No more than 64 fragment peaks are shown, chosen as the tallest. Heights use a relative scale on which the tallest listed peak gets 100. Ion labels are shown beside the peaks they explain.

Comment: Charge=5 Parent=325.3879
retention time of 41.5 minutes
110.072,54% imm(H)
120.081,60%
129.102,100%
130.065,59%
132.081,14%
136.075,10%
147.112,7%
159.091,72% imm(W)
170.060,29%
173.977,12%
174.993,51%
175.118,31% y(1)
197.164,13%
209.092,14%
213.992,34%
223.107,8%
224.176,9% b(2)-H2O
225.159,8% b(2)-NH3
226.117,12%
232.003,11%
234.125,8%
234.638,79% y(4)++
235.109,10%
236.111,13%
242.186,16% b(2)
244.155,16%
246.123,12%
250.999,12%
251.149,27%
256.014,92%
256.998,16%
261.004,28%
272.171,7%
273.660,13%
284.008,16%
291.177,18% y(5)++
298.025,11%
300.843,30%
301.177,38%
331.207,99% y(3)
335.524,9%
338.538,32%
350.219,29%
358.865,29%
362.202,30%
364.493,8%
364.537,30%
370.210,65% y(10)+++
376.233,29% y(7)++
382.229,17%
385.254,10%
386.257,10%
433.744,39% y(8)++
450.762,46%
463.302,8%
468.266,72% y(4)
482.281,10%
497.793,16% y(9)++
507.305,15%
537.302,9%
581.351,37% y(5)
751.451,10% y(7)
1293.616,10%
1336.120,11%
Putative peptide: KLSWNKDGILHGVR
Match probability: 99%
Modifications: none
Elemental formula: C73H119N23O19
Monoisotopic mass: 1621.9053 Da
Error: -1.3 ppm
Matched intensity: 37%
Source protein: Tumor necrosis factor ligand superfamily member 8 (TNFSF8, P32971)
Location: 112-125
Taxon: Homo sapiens
Measured neutral mass: 1621.903 Da
Order taken from the database: K1-L2, S3-W4, G8-I9, G12-V13

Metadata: Species sampled: Homo sapiens. Fragmented by HCD.